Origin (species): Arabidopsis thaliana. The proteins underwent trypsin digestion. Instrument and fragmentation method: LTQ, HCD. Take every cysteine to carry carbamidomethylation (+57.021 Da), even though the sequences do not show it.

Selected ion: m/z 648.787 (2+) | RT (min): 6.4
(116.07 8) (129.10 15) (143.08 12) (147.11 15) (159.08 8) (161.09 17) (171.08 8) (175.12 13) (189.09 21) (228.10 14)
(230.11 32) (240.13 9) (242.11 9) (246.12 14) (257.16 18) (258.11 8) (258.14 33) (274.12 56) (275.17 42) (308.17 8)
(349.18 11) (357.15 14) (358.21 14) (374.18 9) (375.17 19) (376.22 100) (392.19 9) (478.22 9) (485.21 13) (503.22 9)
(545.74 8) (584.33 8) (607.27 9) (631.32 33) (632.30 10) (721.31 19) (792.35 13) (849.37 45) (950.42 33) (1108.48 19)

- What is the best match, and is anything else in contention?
  STGTTGANEESSR (confident)

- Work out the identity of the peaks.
  175.12: y_1; 349.18: y_3; 478.22: y_4; 607.27: y_5; 721.31: y_6; 792.35: y_7; 849.37: y_8; 950.42: y_9; 1108.48: y_11; 189.09: b_2; 545.74: y_11-H2O(2+); 171.08: b_2-H2O; 228.10: b_3-H2O; 161.09: a_2; 230.11: int TGA

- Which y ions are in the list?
  y1, y3, y4, y5, y6, y7, y8, y9 and y11.

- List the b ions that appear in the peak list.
  b2.

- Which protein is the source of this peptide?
  Kinesin-like protein KIN-13B (KIN13B, Q940Y8), residues 354 to 366; it is shared, with other genes numbering 1.